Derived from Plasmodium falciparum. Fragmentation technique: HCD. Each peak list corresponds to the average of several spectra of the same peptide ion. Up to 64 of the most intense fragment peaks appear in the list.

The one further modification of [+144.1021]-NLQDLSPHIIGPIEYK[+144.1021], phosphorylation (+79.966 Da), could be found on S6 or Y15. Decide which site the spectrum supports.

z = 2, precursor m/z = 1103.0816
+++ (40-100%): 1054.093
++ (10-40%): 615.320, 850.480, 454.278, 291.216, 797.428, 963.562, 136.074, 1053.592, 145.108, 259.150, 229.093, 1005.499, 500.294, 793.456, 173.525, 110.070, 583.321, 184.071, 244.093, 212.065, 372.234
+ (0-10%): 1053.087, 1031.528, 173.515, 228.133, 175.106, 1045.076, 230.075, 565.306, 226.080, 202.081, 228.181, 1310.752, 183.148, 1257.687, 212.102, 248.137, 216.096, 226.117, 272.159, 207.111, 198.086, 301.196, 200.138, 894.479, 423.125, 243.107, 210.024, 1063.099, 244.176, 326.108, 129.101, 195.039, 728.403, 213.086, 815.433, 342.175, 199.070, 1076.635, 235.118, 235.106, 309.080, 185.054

The assignment to S6 agrees with y2 at 454.278, y6 at 850.480 and y7 at 963.562, while the assignment to Y15 does not. Modified at S6: [+144.1021]-NLQDLS[+79.9663]PHIIGPIEYK[+144.1021].

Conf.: 0.99
Labelled peaks:
110.070,Imm-H
136.074,Imm-Y
145.108,tag ion
216.096,int. QD-CO
235.118,int. PH
244.093,int. QD
259.150,b1
291.216,y1
372.234,b2
454.278,y2
500.294,b3
565.306,y3-H2O
583.321,y3
615.320,b4
728.403,b5
793.456,y5
797.428,b6-H3PO4
850.480,y6
894.479,b7-H3PO4
963.562,y7
1031.528,b8-H3PO4
1054.093,p-H3PO4^2
1076.635,y8
1257.687,b10-H3PO4
1310.752,y10